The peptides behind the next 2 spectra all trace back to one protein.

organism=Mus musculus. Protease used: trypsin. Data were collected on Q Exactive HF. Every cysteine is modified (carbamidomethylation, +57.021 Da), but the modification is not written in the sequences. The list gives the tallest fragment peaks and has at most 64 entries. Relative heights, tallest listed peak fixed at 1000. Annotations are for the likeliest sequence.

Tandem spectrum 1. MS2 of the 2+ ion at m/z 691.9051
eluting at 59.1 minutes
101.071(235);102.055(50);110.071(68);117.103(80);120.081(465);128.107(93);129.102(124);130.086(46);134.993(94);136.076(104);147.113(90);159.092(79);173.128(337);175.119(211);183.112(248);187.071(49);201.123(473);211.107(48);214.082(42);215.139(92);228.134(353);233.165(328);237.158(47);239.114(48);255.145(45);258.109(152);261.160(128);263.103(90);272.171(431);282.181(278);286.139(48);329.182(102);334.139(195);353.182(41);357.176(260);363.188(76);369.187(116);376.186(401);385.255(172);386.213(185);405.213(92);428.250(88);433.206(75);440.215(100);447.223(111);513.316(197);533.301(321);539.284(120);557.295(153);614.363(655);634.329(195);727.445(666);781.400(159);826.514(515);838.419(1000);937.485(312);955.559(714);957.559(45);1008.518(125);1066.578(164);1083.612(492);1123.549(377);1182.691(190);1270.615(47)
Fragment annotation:
m/z 101.071: Imm-Q
m/z 102.055: Imm-E
m/z 173.128: a2
m/z 175.119: y1
m/z 183.112: b2-H2O
m/z 201.123: b2
m/z 215.139: int(LT)
m/z 228.134: int(VQ)
m/z 255.145: y2-NH3
m/z 258.109: int(QE)
m/z 272.171: y2
m/z 282.181: b3-H2O
m/z 329.182: int(TVQ)
m/z 357.176: int(VQE)
m/z 385.255: y3
m/z 428.250: b4
m/z 513.316: y4
m/z 533.301: y9-H2O++
m/z 539.284: b5-H2O
m/z 557.295: b5
m/z 614.363: y5
m/z 727.445: y6
m/z 826.514: y7
m/z 955.559: y8
m/z 1066.578: y9-NH3
m/z 1083.612: y9
m/z 1182.691: y10
Plausible peptides:
1. VTVQEVLTQLPR | firm
Likely co-fragmented peptide: IFDAVGFTFPNR (2+, m/z 692.36): b2 261.160, b3 376.186, y3 386.213, b4 447.223, y5 634.329, y6 781.400, y7 838.419, y8 937.485, y10 1123.549, y11 1270.615

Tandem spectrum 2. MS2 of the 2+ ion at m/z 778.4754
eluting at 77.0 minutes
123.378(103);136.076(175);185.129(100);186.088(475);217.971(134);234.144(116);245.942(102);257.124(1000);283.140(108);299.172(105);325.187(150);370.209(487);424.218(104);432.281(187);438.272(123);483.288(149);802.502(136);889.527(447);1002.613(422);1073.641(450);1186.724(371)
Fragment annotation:
m/z 185.129: int(AL)
m/z 186.088: b2
m/z 234.144: y2
m/z 257.124: b3
m/z 299.172: int(NAL)
m/z 370.209: b4
m/z 432.281: y4
m/z 483.288: b5
m/z 802.502: y8
m/z 889.527: y9
m/z 1002.613: y10
m/z 1073.641: y11
m/z 1186.724: y12
Plausible peptides:
1. ANALLALSSLAVVVSK | firm

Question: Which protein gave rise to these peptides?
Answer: Focadhesin (Focad, A2AKG8).